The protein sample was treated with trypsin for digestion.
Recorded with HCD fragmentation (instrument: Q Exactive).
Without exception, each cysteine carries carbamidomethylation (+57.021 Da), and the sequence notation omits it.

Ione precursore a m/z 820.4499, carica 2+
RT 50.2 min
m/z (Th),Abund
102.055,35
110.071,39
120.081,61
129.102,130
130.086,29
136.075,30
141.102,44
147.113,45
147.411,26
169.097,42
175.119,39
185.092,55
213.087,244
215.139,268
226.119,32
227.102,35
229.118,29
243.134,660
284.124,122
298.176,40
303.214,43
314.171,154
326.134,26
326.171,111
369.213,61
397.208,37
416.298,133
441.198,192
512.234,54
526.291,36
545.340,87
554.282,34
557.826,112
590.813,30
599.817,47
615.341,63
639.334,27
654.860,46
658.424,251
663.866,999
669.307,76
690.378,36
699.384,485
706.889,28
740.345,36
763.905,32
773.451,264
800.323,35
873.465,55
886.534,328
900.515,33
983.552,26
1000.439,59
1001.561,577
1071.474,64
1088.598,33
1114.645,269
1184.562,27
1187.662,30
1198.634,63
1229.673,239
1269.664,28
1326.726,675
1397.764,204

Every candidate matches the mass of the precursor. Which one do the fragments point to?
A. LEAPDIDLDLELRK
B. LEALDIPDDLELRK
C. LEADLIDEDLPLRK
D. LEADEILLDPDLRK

The answer is A.

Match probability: 0.99
Ion assignments:
- 147.113: y1
- 303.214: y2
- 416.298: y3
- 545.340: y4
- 658.424: y5
- 773.451: y6
- 886.534: y7
- 1001.561: y8
- 1114.645: y9
- 557.826: y9²⁺
- 1229.673: y10
- 615.341: y10²⁺
- 1326.726: y11
- 663.866: y11²⁺
- 1397.764: y12
- 699.384: y12²⁺
- 763.905: y13²⁺
- 243.134: b2
- 314.171: b3
- 639.334: b6
- 129.102: y1-H2O
- 130.086: y1-NH3
- 983.552: y8-H2O
- 654.860: y11-H2O²⁺
- 690.378: y12-H2O²⁺
- 215.139: a2
- 141.102: internal-AP-CO
- 169.097: internal-AP
- 185.092: internal-PD-CO
- 213.087: internal-PD
- 229.118: internal-DI
- 284.124: internal-APD
- 326.171: internal-PDI
- 397.208: internal-APDI
- 441.198: internal-PDID
- 554.282: internal-PDIDL
- 669.307: internal-PDIDLD
- 102.055: imm E